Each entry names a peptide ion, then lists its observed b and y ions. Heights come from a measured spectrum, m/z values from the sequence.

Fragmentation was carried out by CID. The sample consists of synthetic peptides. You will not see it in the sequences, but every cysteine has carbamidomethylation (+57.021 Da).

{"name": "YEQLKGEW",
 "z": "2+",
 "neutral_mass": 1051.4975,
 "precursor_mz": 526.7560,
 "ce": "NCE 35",
 "Mz": [205.097, 260.132, 293.113, 316.674, 334.140, 360.190, 380.703, 391.161, 421.172, 424.711, 445.224, 519.256, 534.256, 632.340, 662.351, 719.372, 760.399, 848.415, 889.441],
 "h": [560, 3, 646, 2, 12, 6, 62, 97, 242, 43, 23, 286, 282, 422, 99, 33, 1000, 726, 71],
 "annotation": ["y1", "y4 2+", "b2", "y5 2+", "y2", "b6 2+", "y6 2+", "y3", "b3", "b7 2+", "y7 2+", "y4", "b4", "y5", "b5", "b6", "y6", "b7", "y7"]}

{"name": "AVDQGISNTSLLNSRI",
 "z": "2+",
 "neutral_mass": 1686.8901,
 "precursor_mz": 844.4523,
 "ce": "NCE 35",
 "Mz": [286.140, 288.203, 375.235, 414.198, 452.267, 471.220, 489.278, 584.304, 602.362, 609.346, 637.857, 671.336, 701.886, 715.446, 759.400, 778.905, 785.379, 802.478, 808.934, 886.427, 903.526, 973.458, 1017.569, 1086.543, 1104.601, 1199.627, 1217.685, 1274.706, 1313.670, 1400.702, 1402.765, 1517.792],
 "h": [15, 45, 259, 50, 40, 120, 782, 292, 690, 23, 53, 114, 333, 251, 406, 622, 151, 340, 139, 195, 231, 120, 206, 309, 1000, 373, 107, 231, 157, 60, 7, 15],
 "annotation": ["b3", "y2", "y3", "b4", "y8 2+", "b5", "y4", "b6", "y5", "y11 2+", "y12 2+", "b7", "y13 2+", "y6", "y14 2+", "b15 2+", "b8", "y7", "y15 2+", "b9", "y8", "b10", "y9", "b11", "y10", "b12", "y11", "y12", "b13", "b14", "y13", "y14"]}

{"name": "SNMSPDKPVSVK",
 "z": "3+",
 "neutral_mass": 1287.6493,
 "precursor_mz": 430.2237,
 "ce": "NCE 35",
 "Mz": [147.113, 167.110, 202.082, 246.181, 265.171, 329.218, 333.123, 333.213, 380.668, 386.732, 420.155, 432.282, 435.258, 478.729, 478.774, 517.208, 522.245, 529.334, 544.294, 571.779, 601.316, 632.234, 657.429, 760.329, 772.456, 857.382, 869.509, 956.451, 956.541, 1043.483],
 "h": [12, 12, 135, 8, 32, 33, 40, 40, 5, 30, 51, 2, 230, 248, 248, 4, 15, 78, 1000, 15, 133, 13, 20, 3, 10, 1, 4, 2, 2, 1],
 "annotation": ["y1", "y3 2+", "b2", "y2", "y5 2+", "y6 2+", "b3", "y3", "b7 2+", "y7 2+", "b4", "y4", "y8 2+", "b9 2+", "y9 2+", "b5", "b10 2+", "y5", "y10 2+", "b11 2+", "y11 2+", "b6", "y6", "b7", "y7", "b8", "y8", "b9", "y9", "b10"]}

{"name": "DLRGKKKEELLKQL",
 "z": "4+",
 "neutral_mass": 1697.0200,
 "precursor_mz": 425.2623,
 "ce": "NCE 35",
 "Mz": [190.783, 194.631, 221.624, 233.482, 276.180, 307.715, 319.194, 334.206, 362.208, 419.603, 436.758, 442.241, 501.340, 542.809, 564.853, 570.336, 599.351, 614.424, 655.893, 698.431, 719.941, 735.462, 743.466, 792.004, 826.526, 872.509, 955.568, 1000.604, 1084.611, 1197.695, 1310.779, 1313.815],
 "h": [2, 5, 1, 5, 28, 50, 41, 19, 707, 10, 38, 130, 592, 384, 101, 129, 393, 108, 770, 69, 1000, 6, 15, 3, 8, 5, 4, 1, 1, 1, 1, 1],
 "annotation": ["b5 3+", "y3 2+", "b4 2+", "b6 3+", "b7 3+", "y5 2+", "b8 3+", "y8 3+", "b9 3+", "y10 3+", "y7 2+", "b4", "y4", "b9 2+", "y9 2+", "b5", "b10 2+", "y5", "b11 2+", "b6", "b12 2+", "y12 2+", "y6", "y13 2+", "b7", "y7", "b8", "y8", "b9", "b10", "b11", "y11"]}

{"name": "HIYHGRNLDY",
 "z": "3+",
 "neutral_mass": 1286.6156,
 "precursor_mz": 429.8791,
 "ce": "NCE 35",
 "Mz": [182.081, 207.610, 251.150, 276.140, 297.108, 304.651, 340.672, 369.182, 382.701, 410.192, 437.712, 439.723, 496.265, 519.244, 524.235, 551.273, 553.778, 575.786, 608.294, 680.336, 737.358, 764.395, 874.417, 878.438, 1037.480],
 "h": [184, 1, 115, 123, 59, 11, 2, 18, 14, 4, 14, 27, 161, 50, 4, 7, 1000, 63, 1, 8, 86, 1, 3, 1, 1],
 "annotation": ["y1", "b3 2+", "b2", "b4 2+", "y2", "b5 2+", "y5 2+", "y6 2+", "b6 2+", "y3", "y7 2+", "b7 2+", "b8 2+", "y8 2+", "y4", "b4", "b9 2+", "y9 2+", "b5", "y5", "y6", "b6", "y7", "b7", "y8"]}

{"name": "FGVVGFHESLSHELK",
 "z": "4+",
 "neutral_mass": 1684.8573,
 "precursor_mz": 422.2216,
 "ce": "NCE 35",
 "Mz": [147.113, 195.123, 205.097, 205.115, 260.197, 263.653, 271.820, 304.166, 307.169, 360.521, 372.695, 389.239, 403.234, 407.227, 428.551, 433.216, 437.216, 460.255, 461.574, 471.748, 476.230, 480.732, 494.596, 513.604, 513.925, 526.298, 537.274, 607.324, 613.330, 613.812, 642.323, 649.320, 691.857, 713.841, 726.414, 744.383, 770.383, 813.446, 942.489, 960.457],
 "h": [17, 2, 165, 165, 79, 14, 3, 80, 19, 53, 25, 34, 32, 47, 38, 12, 4, 13, 1000, 32, 86, 7, 517, 717, 717, 33, 8, 5, 25, 74, 800, 5, 746, 6, 6, 1, 7, 12, 9, 1],
 "annotation": ["y1", "y3 2+", "b2", "y5 3+", "y2", "y4 2+", "y7 3+", "b3", "y5 2+", "y9 3+", "b7 2+", "y3", "b4", "y7 2+", "y11 3+", "b12 3+", "b8 2+", "b5", "y12 3+", "y8 2+", "b13 3+", "b9 2+", "y13 3+", "y14 3+", "b14 3+", "y4", "b10 2+", "b6", "y5", "y10 2+", "y11 2+", "b12 2+", "y12 2+", "b13 2+", "y6", "b7", "b14 2+", "y7", "y8", "b9"]}

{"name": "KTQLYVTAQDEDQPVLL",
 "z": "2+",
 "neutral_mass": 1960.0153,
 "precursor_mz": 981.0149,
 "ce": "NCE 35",
 "Mz": [344.254, 358.208, 441.307, 453.258, 471.293, 517.287, 569.366, 634.356, 639.322, 684.393, 733.424, 760.865, 809.391, 813.435, 834.472, 858.926, 905.509, 915.468, 928.462, 1033.568, 1056.521, 1127.558, 1148.595, 1228.606, 1277.637, 1327.674, 1392.664, 1490.737, 1520.723, 1603.821, 1716.844, 1731.880, 1829.928, 1832.928],
 "h": [10, 29, 362, 26, 122, 5, 110, 176, 15, 73, 638, 45, 124, 140, 363, 577, 399, 1000, 153, 282, 241, 196, 62, 388, 99, 117, 251, 79, 864, 13, 41, 14, 5, 3],
 "annotation": ["y3", "b3", "y4", "b8 2+", "b4", "b9 2+", "y5", "b5", "b11 2+", "y6", "b6", "b13 2+", "b14 2+", "y7", "b7", "b15 2+", "b8", "b16 2+", "y8", "b9", "y9", "y10", "b10", "y11", "b11", "y12", "b12", "y13", "b13", "y14", "b15", "y15", "b16", "y16"]}